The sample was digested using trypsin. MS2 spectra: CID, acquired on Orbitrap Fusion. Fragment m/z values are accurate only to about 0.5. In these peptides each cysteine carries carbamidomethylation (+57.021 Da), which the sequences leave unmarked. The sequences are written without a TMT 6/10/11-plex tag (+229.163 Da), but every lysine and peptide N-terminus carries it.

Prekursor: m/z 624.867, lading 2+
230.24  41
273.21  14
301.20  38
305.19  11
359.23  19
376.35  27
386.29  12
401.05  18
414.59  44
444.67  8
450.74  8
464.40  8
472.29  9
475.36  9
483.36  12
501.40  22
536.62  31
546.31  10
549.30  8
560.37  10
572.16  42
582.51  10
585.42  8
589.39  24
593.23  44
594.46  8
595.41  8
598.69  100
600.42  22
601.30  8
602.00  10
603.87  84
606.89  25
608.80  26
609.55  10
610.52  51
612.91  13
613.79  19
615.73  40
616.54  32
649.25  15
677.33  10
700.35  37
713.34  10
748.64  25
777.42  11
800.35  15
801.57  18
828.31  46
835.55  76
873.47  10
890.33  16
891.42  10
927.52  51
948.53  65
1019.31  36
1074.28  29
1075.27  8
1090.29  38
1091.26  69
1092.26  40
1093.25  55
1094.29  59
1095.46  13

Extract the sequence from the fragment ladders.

Taking the precursor at m/z 624.867 with its charge of 2+, we get a neutral mass of 1247.719 Da.

The y series goes from the C-terminus, and its starting value is water plus a proton (19.018):
y 549.30: +530.28 = an unresolved gap
y 677.33: +128.03 = Q
y 835.55: +158.22 = a gap that could be A + S, or G + T
y 948.53: +112.98 = L/I
Beyond the last y ion, up to the whole peptide (MH+): 300.20 = A with the terminal +229.16

b ladder, read from the N-terminal end, beginning with a proton (1.007):
b1 301.20: +300.19 = A with the terminal +229.16
b3 501.40: +200.20 = a gap that could be A + E, or L/I + S, or T + V
b4 572.16: +70.76 = A
b5 700.35: +128.19 = Q
b6 828.31: +127.96 = Q
b7 927.52: +99.21 = V
Last b ion to whole peptide (MH+, less water): 303.20 = a gap that could be F + R, or M(+15.99) + R

From b 501.40, y 835.55 and the neutral mass: 87.22 = S

The steps fix ALSAQQV<303.20>, where a mass stands for residues that they leave open. Each L may be isoleucine.

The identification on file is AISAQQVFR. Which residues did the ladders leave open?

303.20 Da is FR, whose residues add up to 303.170.
Calculated mass 1247.719 Da; observed 1247.719 Da.

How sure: secure
What each peak is:
549.30: y4
677.33: y5
835.55: y7
948.53: y8
301.20: b1
501.40: b3
572.16: b4
700.35: b5
828.31: b6
927.52: b7
464.40: b7++
305.19: y2-NH3
483.36: b3-H2O
273.21: a1
386.29: a2
615.73: precursor-H2O++